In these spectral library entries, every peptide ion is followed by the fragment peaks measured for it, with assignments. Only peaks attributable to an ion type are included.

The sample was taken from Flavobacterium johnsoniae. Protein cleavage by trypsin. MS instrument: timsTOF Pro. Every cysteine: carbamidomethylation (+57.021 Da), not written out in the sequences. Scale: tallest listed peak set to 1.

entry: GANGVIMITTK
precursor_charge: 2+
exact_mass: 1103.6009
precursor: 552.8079
mzs: [706.416,862.511,593.333,805.481,756.410,245.133,462.287,739.378]
intensities: [1.000,0.363,0.184,0.086,0.071,0.059,0.057,0.049]
label: ["y6","y8","y5","y7","b8","int IM","y4","b8-17"]
Chance of being right: 99%

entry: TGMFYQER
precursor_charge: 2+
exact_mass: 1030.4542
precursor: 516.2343
mzs: [742.351,595.282,873.394,304.156,930.412,290.114,432.219,437.201]
intensities: [1.000,0.500,0.341,0.131,0.126,0.121,0.079,0.075]
label: ["y5","y4","y6","y2","y7","b3","y3","y6^2+"]
Chance of being right: 99%

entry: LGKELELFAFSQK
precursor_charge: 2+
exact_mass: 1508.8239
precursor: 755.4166
mzs: [1509.822,670.384,840.459,428.247,362.202,930.516,1148.635,1082.594,513.342,509.269,541.341,969.513,457.249,642.384,727.371]
intensities: [1.000,0.194,0.164,0.149,0.131,0.131,0.130,0.113,0.071,0.063,0.060,0.060,0.047,0.043,0.043]
label: ["p","b6","y7","b4","y3","b8","b10","y9","a5","y4","b5","y8","b8-17^2+","a6","y6"]
Chance of being right: 99%